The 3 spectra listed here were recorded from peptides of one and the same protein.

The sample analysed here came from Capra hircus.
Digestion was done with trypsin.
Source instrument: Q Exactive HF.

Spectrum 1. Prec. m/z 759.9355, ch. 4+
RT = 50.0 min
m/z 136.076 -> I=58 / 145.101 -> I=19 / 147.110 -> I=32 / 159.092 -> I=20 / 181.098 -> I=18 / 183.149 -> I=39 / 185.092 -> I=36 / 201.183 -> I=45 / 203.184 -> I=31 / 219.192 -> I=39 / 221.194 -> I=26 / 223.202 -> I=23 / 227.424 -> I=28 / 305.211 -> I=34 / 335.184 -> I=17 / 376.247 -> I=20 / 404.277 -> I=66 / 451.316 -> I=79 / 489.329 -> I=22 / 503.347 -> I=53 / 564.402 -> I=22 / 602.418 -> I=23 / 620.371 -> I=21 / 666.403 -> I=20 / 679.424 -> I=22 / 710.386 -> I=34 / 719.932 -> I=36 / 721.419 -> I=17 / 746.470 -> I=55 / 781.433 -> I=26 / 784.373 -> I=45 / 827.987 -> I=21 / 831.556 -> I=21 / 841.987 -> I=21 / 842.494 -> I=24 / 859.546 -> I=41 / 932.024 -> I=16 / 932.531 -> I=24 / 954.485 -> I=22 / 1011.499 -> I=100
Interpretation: [+304.2054]-ALMTVGK[+304.2054]EPFPTIYVDSQK[+304.2054]
Chance of being right: 0.99
Fragment assignments: 136.076 (immonium Y); 305.211 (intact tag); 376.247 (b1); 451.316 (y1); 489.329 (b2); 620.371 (b3); 666.403 (y3); 719.932 (b8(2+)); 721.419 (b4); 781.433 (y4); 841.987 (b10(2+)); 842.494 (b10(2+) isotope); 932.024 (b12-H2O(2+)); 932.531 (b12-NH3(2+))

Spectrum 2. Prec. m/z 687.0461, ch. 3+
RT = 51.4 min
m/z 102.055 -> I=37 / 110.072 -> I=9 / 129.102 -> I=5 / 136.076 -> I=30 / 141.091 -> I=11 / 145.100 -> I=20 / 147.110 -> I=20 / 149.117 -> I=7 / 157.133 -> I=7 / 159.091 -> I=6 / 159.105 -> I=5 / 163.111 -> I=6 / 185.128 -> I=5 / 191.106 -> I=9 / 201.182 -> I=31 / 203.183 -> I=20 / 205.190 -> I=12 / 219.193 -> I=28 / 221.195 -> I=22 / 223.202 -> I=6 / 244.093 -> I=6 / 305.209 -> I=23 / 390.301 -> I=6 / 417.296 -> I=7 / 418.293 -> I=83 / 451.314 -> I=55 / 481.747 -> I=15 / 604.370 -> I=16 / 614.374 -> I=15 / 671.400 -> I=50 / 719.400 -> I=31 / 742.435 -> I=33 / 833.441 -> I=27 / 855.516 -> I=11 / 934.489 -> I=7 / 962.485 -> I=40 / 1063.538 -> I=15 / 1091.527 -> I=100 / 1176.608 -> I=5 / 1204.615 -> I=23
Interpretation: [+304.2054]-IWDNEEILAGYK[+304.2054]
Chance of being right: 0.99
Fragment assignments: 102.055 (immonium E); 136.076 (immonium Y); 157.133 (internal LA-CO); 159.091 (immonium W); 185.128 (internal LA); 244.093 (internal NE); 305.209 (intact tag); 390.301 (a1); 418.293 (b1); 451.314 (y1); 604.370 (b2); 614.374 (y2); 671.400 (y3); 719.400 (b3); 742.435 (y4); 833.441 (b4); 855.516 (y5); 934.489 (a5); 962.485 (b5); 1091.527 (b6); 1176.608 (a7); 1204.615 (b7)

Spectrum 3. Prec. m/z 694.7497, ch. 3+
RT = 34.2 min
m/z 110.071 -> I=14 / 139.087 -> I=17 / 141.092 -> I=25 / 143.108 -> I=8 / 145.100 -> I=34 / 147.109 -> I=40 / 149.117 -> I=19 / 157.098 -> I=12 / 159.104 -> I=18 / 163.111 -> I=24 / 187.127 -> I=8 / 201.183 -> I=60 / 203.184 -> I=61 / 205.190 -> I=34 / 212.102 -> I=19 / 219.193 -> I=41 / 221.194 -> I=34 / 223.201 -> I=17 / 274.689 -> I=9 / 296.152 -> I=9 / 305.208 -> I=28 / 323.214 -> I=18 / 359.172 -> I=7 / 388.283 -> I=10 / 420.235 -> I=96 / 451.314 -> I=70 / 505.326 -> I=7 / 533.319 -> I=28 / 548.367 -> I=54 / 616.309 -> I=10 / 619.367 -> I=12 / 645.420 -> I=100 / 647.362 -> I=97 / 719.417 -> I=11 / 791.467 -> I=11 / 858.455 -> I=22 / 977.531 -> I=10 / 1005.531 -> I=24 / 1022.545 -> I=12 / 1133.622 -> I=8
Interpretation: [+304.2054]-DLNPNFK[+304.2054]PPK[+304.2054]
Chance of being right: 0.99
Fragment assignments: 212.102 (internal NP); 274.689 (y2(2+)); 305.208 (intact tag); 323.214 (y3(2+)); 420.235 (b1); 451.314 (y1); 505.326 (a2); 533.319 (b2); 548.367 (y2); 619.367 (a3); 645.420 (y3); 647.362 (b3); 719.417 (b7(2+)); 791.467 (internal PNFK[+304.2054]); 858.455 (b5); 977.531 (a6); 1005.531 (b6)

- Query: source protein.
  Asparagine--tRNA ligase, cytoplasmic (NARS1, A0A452F919).

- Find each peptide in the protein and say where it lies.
  ALMTVGKEPFPTIYVDSQK (43-61), DLNPNFKPPK (387-396), IWDNEEILAGYK (490-501).

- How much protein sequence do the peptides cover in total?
  Sequence coverage: 41/559 residues, 7%.